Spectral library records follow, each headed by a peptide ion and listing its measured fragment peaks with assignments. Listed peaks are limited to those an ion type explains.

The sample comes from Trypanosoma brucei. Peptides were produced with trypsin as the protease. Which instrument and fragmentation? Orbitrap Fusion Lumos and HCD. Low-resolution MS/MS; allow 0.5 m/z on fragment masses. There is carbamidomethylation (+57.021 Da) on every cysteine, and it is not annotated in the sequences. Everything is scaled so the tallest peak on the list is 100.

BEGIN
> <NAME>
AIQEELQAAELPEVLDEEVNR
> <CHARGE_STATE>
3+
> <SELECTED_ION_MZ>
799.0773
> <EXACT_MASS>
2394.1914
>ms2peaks
157.2|11 <a2 or y1-H2O>
175.2|5 <y1>
185.2|8 <b2>
272.2|10 <y2-NH3>
289.2|7 <y2>
313.2|9 <b3>
371.2|6 <y3-NH3>
388.2|11 <y3>
442.4|16 <b4>
500.3|7 <y4-NH3>
517.4|12 <y4>
554.3|9 <b5-NH3>
571.3|16 <b5>
591.5|7 <y10-H2O++>
600.5|34 <y10++>
628.4|8 <y5-H2O>
646.4|26 <y5>
684.4|15 <b6>
685.4|6 <b6 iso1>
761.4|44 <y6>
762.4|16 <y6 iso1>
812.5|13 <b7>
813.4|6 <b7 iso1>
874.5|40 <y7>
883.5|22 <b8>
884.5|11 <b8 iso1>
954.5|13 <b9>
973.6|28 <y8>
974.5|14 <y8 iso1>
1083.6|13 <b10>
1084.6|13 <y9-H2O>
1102.6|17 <y9>
1103.6|9 <y9 iso1>
1199.7|100 <y10>
1200.6|61 <y10 iso1>
1312.8|6 <y11>
1313.8|5 <y11 iso1>
END
Conf.: 99%

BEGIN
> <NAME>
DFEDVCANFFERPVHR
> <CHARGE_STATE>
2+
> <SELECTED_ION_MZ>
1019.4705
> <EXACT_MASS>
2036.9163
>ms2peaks
175.1|62 <y1>
235.1|17 <a2>
263.1|19 <b2>
312.2|9 <y2>
392.2|14 <b3>
507.3|19 <b4>
508.3|30 <y4>
509.2|11 <y4 iso1>
601.5|10 <y9++>
606.4|8 <b5>
647.3|7 <y5-NH3>
664.5|21 <y5>
665.5|8 <y5 iso1>
717.3|10 <y11++>
738.4|17 <a6>
766.7|100 <y12++>
776.4|8 <y6-NH3>
824.1|19 <y13++>
962.3|85 <y15++>
1184.7|9 <y9-NH3>
1185.6|8 <y9-NH3 iso1>
1255.7|9 <y10-NH3>
1256.7|9 <y10-NH3 iso1>
1415.6|19 <y11-NH3>
1416.7|10 <y11-NH3 iso1>
1530.7|7 <b12>
1531.7|7 <b12 iso1>
1863.9|17 <b15>
1864.9|21 <b15 iso1>
END
Conf.: 99%

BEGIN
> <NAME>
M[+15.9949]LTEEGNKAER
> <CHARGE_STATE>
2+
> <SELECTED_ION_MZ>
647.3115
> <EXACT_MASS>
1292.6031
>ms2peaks
175.2|22 <y1>
233.2|76 <a2>
261.1|37 <b2>
362.2|13 <b3>
375.1|13 <y3>
466.9|11 <y8++>
503.3|15 <y4>
517.4|49 <y9++>
617.4|9 <y5>
638.2|20 <prec-H2O++>
674.4|40 <y6>
675.4|12 <y6 iso1>
803.5|36 <y7>
804.5|14 <y7 iso1>
932.5|49 <y8>
933.6|25 <y8 iso1>
1015.5|9 <y9-H2O>
1016.5|9 <y9-NH3>
1033.6|100 <y9>
1034.6|49 <y9 iso1>
END
Conf.: 99%

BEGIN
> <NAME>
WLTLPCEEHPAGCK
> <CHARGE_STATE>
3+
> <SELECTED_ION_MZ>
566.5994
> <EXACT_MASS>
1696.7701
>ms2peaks
147.2|16 <y1>
159.1|51 <immonium W>
218.2|12 <y4++>
272.2|43 <a2>
300.2|12 <b2>
307.2|11 <y2>
364.2|11 <y3>
401.3|11 <b3>
435.3|10 <y4>
532.3|43 <y5>
533.3|13 <y5 iso1>
544.4|17 <y9++>
593.0|100 <y10++>
649.5|10 <y11++>
927.5|12 <y8>
1087.5|13 <y9>
1184.5|29 <y10>
1185.5|18 <y10 iso1>
END
Conf.: 99%